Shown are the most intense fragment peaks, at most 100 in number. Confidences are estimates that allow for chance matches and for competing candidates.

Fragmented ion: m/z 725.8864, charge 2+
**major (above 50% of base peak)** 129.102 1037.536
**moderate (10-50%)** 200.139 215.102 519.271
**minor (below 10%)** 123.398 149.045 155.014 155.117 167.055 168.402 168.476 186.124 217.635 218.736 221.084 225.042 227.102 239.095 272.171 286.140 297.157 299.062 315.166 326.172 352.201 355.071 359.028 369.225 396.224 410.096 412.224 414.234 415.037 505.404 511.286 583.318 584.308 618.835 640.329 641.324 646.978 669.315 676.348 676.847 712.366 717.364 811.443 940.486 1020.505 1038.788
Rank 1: VDAKPEVQSQPPR
Certainty: almost certain, 99%
Modifications: none
Theoretical neutral mass: 1449.7576 Da
Mass error: +0.5 ppm
Explained intensity: 68%
Bonds covered: 10 of 12
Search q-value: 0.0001
Source protein: Ras GTPase-activating protein-binding protein 2 (G3bp2, P97379)
Protein positions: 278-290
Precursor neutral mass: 1449.758 Da
Fragment ions: internal AK at 200.139, b2 at 215.102, internal PE at 227.102, y2 at 272.171, b3 at 286.140, internal DAK at 315.166, internal PEV at 326.172, y3-NH3 at 352.201, y3 at 369.225, b4-H2O at 396.224, b4 at 414.234, b5 at 511.286, y9^2 at 519.271, y10^2 at 583.318, y5 at 584.308, y11^2 at 618.835, b6 at 640.329, internal PEVQSQ at 669.315, y12^2 at 676.348, y12^2 isotope at 676.847, y6 at 712.366, prec-NH3^2 at 717.364, y7 at 811.443, y8 at 940.486, y9-NH3 at 1020.505, y9 at 1037.536

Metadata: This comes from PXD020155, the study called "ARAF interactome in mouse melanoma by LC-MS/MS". The sample material stems from Mus musculus. Digested with trypsin. Which instrument and fragmentation? Q Exactive HF-X and HCD.